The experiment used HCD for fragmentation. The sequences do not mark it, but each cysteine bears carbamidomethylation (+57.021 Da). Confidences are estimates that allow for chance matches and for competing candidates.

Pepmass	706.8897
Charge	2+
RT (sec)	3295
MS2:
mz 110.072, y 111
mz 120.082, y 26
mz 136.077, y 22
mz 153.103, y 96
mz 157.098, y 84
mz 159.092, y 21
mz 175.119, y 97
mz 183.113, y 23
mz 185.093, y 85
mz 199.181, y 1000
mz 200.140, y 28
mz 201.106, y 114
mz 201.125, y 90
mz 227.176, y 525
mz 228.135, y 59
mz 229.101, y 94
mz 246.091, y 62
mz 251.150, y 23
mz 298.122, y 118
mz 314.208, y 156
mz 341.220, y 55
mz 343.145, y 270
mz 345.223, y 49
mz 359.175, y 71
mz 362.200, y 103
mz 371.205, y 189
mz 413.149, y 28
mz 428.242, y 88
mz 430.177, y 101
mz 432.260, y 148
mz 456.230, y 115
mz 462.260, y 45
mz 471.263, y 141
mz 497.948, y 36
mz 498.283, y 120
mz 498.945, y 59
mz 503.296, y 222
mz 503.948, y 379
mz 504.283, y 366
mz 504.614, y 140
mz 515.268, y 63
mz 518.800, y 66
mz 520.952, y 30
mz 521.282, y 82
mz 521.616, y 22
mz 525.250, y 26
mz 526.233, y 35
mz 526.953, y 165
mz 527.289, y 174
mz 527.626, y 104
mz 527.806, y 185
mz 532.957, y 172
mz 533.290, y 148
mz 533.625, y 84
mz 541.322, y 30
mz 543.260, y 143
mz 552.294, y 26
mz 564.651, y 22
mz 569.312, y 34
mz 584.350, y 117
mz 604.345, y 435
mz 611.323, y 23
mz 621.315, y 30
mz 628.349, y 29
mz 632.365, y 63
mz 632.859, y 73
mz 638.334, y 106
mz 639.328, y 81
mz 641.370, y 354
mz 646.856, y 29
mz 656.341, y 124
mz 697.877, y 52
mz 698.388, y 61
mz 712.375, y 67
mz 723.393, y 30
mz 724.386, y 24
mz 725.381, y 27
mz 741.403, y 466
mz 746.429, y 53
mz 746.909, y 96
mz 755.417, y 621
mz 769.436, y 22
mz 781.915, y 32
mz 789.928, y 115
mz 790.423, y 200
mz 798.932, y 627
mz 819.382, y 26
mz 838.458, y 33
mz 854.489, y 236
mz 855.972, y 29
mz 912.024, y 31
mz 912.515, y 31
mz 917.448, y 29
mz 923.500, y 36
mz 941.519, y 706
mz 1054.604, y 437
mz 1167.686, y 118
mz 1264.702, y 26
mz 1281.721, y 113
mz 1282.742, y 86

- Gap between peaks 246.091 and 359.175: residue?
  The gap is 113.084, which matches leucine or isoleucine (L/I), residue mass 113.084.

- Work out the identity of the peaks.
  y1 +R	175.119
y3 +GL	345.223
y4 +S	432.260
y5 +A	503.296
y6 +T	604.345
y7 +H	741.403
y7++	371.205
y8 +L	854.489
y9 +S	941.519
y9++	471.263
y10 +L	1054.604
y10++	527.806
y11 +L	1167.686
y11++	584.350
y12 +N	1281.721
y12++	641.370
b2 +MN	246.091
b3 +L	359.175
y7-H2O	723.393
y7-H2O++	362.200
y9-H2O	923.500
y9-H2O++	462.260
y10-H2O++	518.800
y12-NH3	1264.702
y12-H2O++	632.365
y12-NH3++	632.859
b12-NH3++	611.323
precursor-H2O++	697.877
internal LLS	314.208
internal NLL	341.220
imm(H)	110.072

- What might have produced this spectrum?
  MNLLSLHTASGLR
ID confidence: 99%
Lower-ranked matches: -

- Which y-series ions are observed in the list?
  y1, y3, y4, y5, y6, y7, y8, y9, y10, y11 and y12.

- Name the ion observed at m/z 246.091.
  m/z 246.091 is labelled b2, which refers to the first 2 residues (MN), charge 1+.

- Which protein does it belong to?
  Sphingosine kinase 1 (SPHK1, Q9NYA1), residues 150 to 162.

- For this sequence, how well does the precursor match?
  Computed m/z 706.8876, giving +3.0 ppm error.